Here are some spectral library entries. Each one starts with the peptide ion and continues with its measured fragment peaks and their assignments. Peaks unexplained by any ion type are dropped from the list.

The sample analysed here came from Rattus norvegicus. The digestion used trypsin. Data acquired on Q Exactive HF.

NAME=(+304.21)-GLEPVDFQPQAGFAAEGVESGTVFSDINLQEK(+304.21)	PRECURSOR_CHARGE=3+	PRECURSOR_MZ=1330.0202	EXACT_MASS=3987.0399
# Mass|relative abundance|Ion
120.0807|4.7|imm F
226.1185|8.4|QP internal
276.1343|2.7|FQ internal
297.1560|7.7|PQA internal
305.2143|2.3|tag ion
312.1553|2.5|PVD internal
354.1771|6.5|QPQ internal
451.3198|14.8|y1
475.3196|5.6|b2
501.2455|3.4|FQPQ internal
572.2830|4.9|PQAGFA internal
576.3677|2.2|a3
580.3622|14.7|y2
587.2829|2.4|PVDFQ internal
604.3624|35.6|b3
691.3932|3.3|y3-NH3
701.4145|1.9|b4
708.4212|18.6|y3
772.4879|2.4|a5
800.4836|16.9|b5
821.5046|11.9|y4
915.5107|33.6|b6
935.5477|21.7|y5
1034.5876|2.0|a7
1048.6316|9.6|y6
1062.5791|22.7|b7
1162.6494|17.6|a8
1172.6271|5.3|b8-H2O
1190.6373|100.0|b8
1250.6914|17.6|y8
1379.7393|3.9|y9-H2O
1397.7596|27.1|y9
1415.7505|9.6|b10
1468.7701|2.2|b11-H2O
1486.7881|13.6|b11
1496.8293|5.9|y10
1543.8090|5.4|b12
1597.8759|2.6|y11
1654.8981|5.9|y12
1690.8774|5.7|b13
1741.9277|5.2|y13
1761.9132|4.2|b14
1832.9489|2.4|b15
1852.9554|2.4|y14-H2O
1870.9724|4.3|y14
2027.0658|2.0|y16
2798.4236|1.9|y24
$$$$
Chance of being right: 0.99

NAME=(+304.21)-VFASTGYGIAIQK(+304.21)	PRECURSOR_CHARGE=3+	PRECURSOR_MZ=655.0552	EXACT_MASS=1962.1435
# Mass|relative abundance|Ion
120.0806|9.1|imm F
136.0756|55.5|imm Y
143.1178|7.6|GI-CO internal
157.1334|10.3|IA-CO internal
171.1127|2.9|GI internal
185.1283|3.9|IA internal
193.0970|4.6|GY-CO internal
221.0919|4.9|GY internal
242.1496|5.5|IQ internal
278.1133|3.4|GYG internal
305.2143|8.9|tag ion
376.2875|4.0|a1
404.2824|18.8|b1
451.3196|56.9|y1
551.3510|20.3|b2
561.3679|15.0|y2-H2O
562.3508|32.6|y2-NH3
579.3780|71.2|y2
594.3929|1.9|a3
622.3879|35.8|b3
691.4103|13.8|b4-H2O
692.4617|36.6|y3
709.4199|19.4|b4
746.4718|2.6|y4-NH3
763.4991|37.6|y4
782.4716|2.3|a5
792.4566|15.0|b5-H2O
810.4674|14.3|b5
849.4780|42.4|b6-H2O
867.4885|73.6|b6
933.6046|3.9|y6
1002.5568|8.3|a7
1030.5520|23.5|b7
1059.5768|6.0|a8
1069.5626|8.5|b8-H2O
1087.5740|100.0|b8
1172.6603|3.9|a9
1200.6576|7.1|b9
1271.6953|6.8|b10
$$$$
Chance of being right: 0.99

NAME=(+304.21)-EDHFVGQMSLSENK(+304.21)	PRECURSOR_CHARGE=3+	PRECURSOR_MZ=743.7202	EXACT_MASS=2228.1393
# Mass|relative abundance|Ion
110.0712|17.7|imm H
120.0807|26.2|imm F
186.0872|3.1|GQ internal
285.1557|2.2|VGQ internal
305.2144|9.0|tag ion
434.2571|4.0|b1
451.3200|16.7|y1
548.3363|1.7|y2-NH3
549.2842|21.9|b2
565.3631|20.3|y2
658.3479|24.1|a3
676.3918|3.6|y3-H2O
686.3430|100.0|b3
694.4061|14.0|y3
763.4272|1.9|y4-H2O
764.4121|2.2|y4-NH3
781.4376|40.0|y4
805.4165|16.8|a4
815.4000|2.4|b4-H2O
833.4113|61.1|b4
894.5217|11.7|y5
904.4849|8.8|a5
932.4797|31.9|b5
964.5323|2.5|y6-NH3
981.5542|16.3|y6
989.5012|26.4|b6
1089.5651|15.2|a7
1112.5955|7.8|y7
1117.5601|44.1|b7
1220.6049|2.2|a8
1248.6006|10.9|b8
1280.6486|2.1|y9-NH3
1297.6746|6.1|y9
1307.6377|2.7|a9
1317.6215|22.9|b9-H2O
1335.6355|8.8|b9
1430.7104|2.2|b10-H2O
1517.7361|2.1|b11-H2O
$$$$
Chance of being right: 0.99

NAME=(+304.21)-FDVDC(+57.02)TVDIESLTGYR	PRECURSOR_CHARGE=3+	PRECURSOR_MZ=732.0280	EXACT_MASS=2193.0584
# Mass|relative abundance|Ion
120.0806|6.8|imm F
136.0755|16.9|imm Y
173.1282|8.6|TV-CO internal
175.1187|15.5|y1
201.1231|15.0|TV internal
215.1024|7.2|DV internal
229.1180|4.0|DI internal
305.2142|8.7|tag ion
316.1500|6.0|TVD internal
321.1565|4.2|y2-NH3
378.1772|4.1|y3-NH3
395.2038|13.9|y3
452.2824|12.4|b1
479.2243|6.2|y4-NH3
496.2510|19.8|y4
567.3094|78.5|b2
609.3351|13.9|y5
638.3832|4.0|a3
666.3781|62.0|b3
696.3666|51.7|y6
781.4046|81.6|b4
807.3972|10.1|y7-H2O
825.4094|71.0|y7
913.4397|8.0|a5
938.4934|41.8|y8
941.4348|24.1|b5
1014.4867|3.9|a6
1024.4719|30.4|b6-H2O
1035.5059|9.7|y9-H2O
1042.4827|19.0|b6
1053.5204|100.0|y9
1123.5398|4.6|b7-H2O
1152.5887|24.6|y10
1253.6366|7.6|y11
1256.5782|23.5|b8
$$$$
Chance of being right: 0.99

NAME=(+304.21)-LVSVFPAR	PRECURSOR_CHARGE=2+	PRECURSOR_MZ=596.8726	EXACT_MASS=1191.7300
# Mass|relative abundance|Ion
112.0869|2.0|imm R-NH3
120.0807|13.1|imm F
158.0923|2.9|y1-NH3
175.1188|21.6|y1
229.1293|2.2|y2-NH3
305.2143|7.8|tag ion
326.1822|15.6|y3-NH3
343.2086|7.7|y3
390.3034|4.6|a1
418.2983|11.9|b1
473.2502|5.3|y4-NH3
490.2772|4.1|y4
517.3671|6.1|b2
586.3883|4.0|b3-H2O
589.3452|2.5|y5
604.3989|11.7|b3
675.4723|3.1|a4
676.3774|6.9|y6
685.4567|5.1|b4-H2O
703.4672|14.6|b4
775.4460|12.3|y7
822.5441|2.4|a5
850.5359|13.5|b5
1192.7365|100.0|precursor
$$$$
Chance of being right: 0.99

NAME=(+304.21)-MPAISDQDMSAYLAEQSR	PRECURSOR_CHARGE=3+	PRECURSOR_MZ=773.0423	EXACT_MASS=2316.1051
# Mass|relative abundance|Ion
136.0757|23.6|imm Y
175.1189|21.8|y1
262.1512|7.0|y2
305.2145|18.7|tag ion
331.1244|7.4|SDQ internal
359.1203|8.0|DQD internal
390.2100|13.6|y3
408.2593|8.5|a1
436.2538|70.7|b1
446.1520|19.0|SDQD internal
519.2526|15.2|y4
590.2895|43.5|y5
604.3441|90.9|b3
689.4371|10.4|a4
703.3737|37.7|y6
717.4272|100.0|b4
804.4608|8.1|b5
866.4367|15.8|y7
919.4949|6.2|b6
937.4734|10.2|y8
$$$$
Chance of being right: 0.99